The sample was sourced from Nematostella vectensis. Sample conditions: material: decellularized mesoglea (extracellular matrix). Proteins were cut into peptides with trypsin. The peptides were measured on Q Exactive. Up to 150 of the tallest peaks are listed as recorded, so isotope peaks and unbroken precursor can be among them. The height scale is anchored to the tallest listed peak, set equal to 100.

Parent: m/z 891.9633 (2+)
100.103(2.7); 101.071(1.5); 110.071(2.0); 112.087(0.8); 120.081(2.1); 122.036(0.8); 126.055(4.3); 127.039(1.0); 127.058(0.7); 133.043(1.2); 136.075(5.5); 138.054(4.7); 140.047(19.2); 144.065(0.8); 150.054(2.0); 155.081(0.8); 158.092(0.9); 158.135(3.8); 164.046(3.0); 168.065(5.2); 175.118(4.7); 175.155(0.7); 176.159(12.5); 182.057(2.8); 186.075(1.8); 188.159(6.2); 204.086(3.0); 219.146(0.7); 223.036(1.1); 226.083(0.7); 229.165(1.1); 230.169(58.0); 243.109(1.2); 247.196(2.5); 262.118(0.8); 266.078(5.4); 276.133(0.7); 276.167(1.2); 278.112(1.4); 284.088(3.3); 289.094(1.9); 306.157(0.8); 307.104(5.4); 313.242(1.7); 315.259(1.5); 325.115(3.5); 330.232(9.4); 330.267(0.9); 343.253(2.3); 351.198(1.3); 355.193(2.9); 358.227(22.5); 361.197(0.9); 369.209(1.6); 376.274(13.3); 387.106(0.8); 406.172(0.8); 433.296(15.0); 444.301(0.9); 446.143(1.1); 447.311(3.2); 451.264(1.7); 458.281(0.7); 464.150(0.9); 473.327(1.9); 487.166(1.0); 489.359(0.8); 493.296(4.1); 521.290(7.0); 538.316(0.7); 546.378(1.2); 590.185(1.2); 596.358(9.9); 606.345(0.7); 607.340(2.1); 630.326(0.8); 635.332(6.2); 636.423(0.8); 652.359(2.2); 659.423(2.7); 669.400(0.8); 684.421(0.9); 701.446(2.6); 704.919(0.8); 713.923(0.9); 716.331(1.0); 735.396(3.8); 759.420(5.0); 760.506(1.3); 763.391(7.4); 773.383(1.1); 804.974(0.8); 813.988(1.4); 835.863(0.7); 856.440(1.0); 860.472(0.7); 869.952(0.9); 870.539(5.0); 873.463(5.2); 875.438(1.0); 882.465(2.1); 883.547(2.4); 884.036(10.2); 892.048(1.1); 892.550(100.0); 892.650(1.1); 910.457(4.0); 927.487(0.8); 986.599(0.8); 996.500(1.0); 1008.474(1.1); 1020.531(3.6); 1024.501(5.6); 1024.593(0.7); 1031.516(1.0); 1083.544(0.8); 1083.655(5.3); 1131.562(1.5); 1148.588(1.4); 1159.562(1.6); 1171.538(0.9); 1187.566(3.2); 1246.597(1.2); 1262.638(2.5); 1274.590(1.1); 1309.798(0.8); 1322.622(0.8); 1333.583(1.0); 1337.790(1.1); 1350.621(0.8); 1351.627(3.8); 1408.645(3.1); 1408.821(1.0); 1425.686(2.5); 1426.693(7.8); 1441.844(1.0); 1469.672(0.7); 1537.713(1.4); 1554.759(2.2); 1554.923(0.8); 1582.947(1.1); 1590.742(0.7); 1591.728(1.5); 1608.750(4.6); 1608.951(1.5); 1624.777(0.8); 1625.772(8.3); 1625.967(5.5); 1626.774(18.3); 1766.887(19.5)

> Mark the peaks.
y1 = 376.274, y2 = 433.296, y3 = 596.358, y4 = 759.420, y5 = 873.463, y6 = 1020.531, y7 = 1148.588, y8 = 1262.638, y9 = 1425.686, b1 = 358.227, b2 = 521.290, b3 = 635.332, b4 = 763.391, b5 = 910.457, b6 = 1024.501, b7 = 1187.566, b8 = 1350.621, y5-NH3 = 856.440, y7-NH3 = 1131.562, a1 = 330.232, a2 = 493.296, a3 = 607.340, a4 = 735.396, a5 = 882.465, a6 = 996.500, a7 = 1159.562, a8 = 1322.622, internal-YNQ = 406.172, imm Q = 101.071, imm F = 120.081, imm Y = 136.075, tag ion = 230.169

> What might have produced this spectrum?
(+229.16)-QYNQFNYYGK(+229.16)
How sure: very high

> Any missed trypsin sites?
None present.

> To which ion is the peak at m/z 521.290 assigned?
The peak at m/z 521.290 is b2: the first 2 residues (QY), charge 1+.

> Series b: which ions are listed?
b1, b2, b3, b4, b5, b6, b7 and b8.